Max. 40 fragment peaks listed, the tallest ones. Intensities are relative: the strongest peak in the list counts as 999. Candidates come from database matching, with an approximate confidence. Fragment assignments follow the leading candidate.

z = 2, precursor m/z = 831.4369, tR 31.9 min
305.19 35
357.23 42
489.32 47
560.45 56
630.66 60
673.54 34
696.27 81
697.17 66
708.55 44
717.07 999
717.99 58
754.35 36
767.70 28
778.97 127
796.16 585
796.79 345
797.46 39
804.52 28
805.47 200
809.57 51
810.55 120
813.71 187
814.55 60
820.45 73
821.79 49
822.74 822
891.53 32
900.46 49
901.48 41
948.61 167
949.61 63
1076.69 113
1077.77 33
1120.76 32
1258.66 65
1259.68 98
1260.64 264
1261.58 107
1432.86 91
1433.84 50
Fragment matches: y_3 = 305.19, y_5 = 489.32, y_6 = 560.45, y_7 = 673.54, y_8 = 820.45, y_9 = 891.53, y_10 = 948.61, y_11 = 1076.69, y_14 = 1432.86, y_14++ = 717.07, y_15++ = 767.70, b_6-H2O = 696.27, b_7-NH3 = 754.35, p-H2O++ = 822.74, y_10 isotope = 949.61, y_11 isotope = 1077.77, y_14 isotope = 1433.84
Proposed sequence: QTPMQQGAFLAALSAK
Match probability: 99%
PTMs: none | Monoisotopic mass: 1660.8607 Da | Error: -0.9 ppm | Cleavages seen: 10 of 15 | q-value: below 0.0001 | Measured neutral mass: 1660.859 Da

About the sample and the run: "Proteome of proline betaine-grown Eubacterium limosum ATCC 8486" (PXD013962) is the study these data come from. This sample is of Eubacterium limosum origin. The study asks which enzymes let the human gut acetogen Eubacterium limosum demethylate proline betaine to N-methyl proline. Cells grown on defined medium with proline betaine were profiled by proteomics, and the proteomes were compared with lactate-grown cells to find the proline betaine:tetrahydrofolate methyltransferase system. Experimental condition: strain: ATCC 8486; material: cells; medium: defined medium with 50 mM proline betaine; treatment: growth substrate proline betaine. Digestion: trypsin. For these measurements the instrument was Orbitrap Fusion. Expect fragment mass errors of up to 0.5 m/z.